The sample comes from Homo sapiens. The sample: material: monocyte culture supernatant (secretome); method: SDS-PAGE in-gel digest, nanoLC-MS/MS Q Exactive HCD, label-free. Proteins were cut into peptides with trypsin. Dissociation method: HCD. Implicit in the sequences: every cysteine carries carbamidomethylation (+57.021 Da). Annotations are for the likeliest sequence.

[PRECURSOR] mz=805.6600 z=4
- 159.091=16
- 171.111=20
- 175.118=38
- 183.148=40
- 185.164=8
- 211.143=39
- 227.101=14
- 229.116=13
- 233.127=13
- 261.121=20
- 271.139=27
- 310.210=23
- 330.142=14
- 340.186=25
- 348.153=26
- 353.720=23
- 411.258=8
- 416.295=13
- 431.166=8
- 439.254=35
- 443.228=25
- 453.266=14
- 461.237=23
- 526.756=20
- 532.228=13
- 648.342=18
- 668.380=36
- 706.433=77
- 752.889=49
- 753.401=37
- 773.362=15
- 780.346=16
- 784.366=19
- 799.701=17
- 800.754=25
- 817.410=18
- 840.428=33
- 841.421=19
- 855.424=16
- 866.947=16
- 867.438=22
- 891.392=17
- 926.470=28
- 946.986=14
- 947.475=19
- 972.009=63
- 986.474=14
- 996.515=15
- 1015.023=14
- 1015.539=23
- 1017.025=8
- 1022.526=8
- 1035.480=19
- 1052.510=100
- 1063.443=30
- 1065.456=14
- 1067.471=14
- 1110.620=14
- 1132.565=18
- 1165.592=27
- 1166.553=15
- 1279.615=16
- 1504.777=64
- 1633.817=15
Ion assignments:
175.118 → y1
416.295 → y3
668.380 → y5
840.428 → y7
1052.510 → y9
526.756 → y9++
1165.592 → y10
1504.777 → y13
752.889 → y13++
1633.817 → y14
817.410 → y14++
866.947 → y15++
972.009 → y17++
648.342 → y17+++
1065.456 → b9
1035.480 → y9-NH3
310.210 → int IVP
340.186 → int PEI
439.254 → int PIVE
453.266 → int PEIL
Putative peptide: [+43.0058]-YASICQQNGIVPIVEPEILPDGDHDLKR, 90%
PTMs: carbamylation on the N-terminus | Calculated monoisotopic mass: 3218.6030 Da | Intensity explained: 42% | Measured neutral mass: 3218.611 Da